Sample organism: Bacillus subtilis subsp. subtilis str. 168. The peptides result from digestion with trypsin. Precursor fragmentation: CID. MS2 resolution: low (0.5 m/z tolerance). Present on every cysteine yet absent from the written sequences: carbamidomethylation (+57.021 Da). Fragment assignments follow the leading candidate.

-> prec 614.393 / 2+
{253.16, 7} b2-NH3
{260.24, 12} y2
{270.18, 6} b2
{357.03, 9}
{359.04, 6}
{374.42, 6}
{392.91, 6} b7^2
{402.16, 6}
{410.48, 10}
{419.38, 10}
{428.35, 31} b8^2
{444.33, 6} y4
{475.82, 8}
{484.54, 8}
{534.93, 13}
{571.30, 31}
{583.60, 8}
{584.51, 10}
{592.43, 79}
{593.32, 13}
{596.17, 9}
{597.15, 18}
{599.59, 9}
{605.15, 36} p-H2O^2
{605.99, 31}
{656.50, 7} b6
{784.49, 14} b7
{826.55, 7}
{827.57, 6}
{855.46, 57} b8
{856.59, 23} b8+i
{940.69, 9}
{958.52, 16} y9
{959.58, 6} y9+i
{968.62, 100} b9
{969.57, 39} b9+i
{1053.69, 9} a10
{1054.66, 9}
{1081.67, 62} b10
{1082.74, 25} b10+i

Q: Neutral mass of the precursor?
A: Evaluating 2 × (m/z − 1.00728) gives 1226.771 Da.

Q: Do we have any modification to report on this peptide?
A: No reportable modification.

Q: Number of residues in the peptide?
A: The peptide has 11 residues.

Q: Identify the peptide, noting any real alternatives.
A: {"IRLTTAQALIK": "confident, 99%"}

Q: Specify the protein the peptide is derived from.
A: 3D-(3,5/4)-trihydroxycyclohexane-1,2-dione hydrolase (iolD, P42415), residues 5 to 15.

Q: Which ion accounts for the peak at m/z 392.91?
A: Assignment for m/z 392.91: b7^2, i.e. the first 7 residues (IRLTTAQ), charge 2+.

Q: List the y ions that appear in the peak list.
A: y2, y4 and y9.

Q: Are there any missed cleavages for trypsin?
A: 1, on the C-terminal side of R2.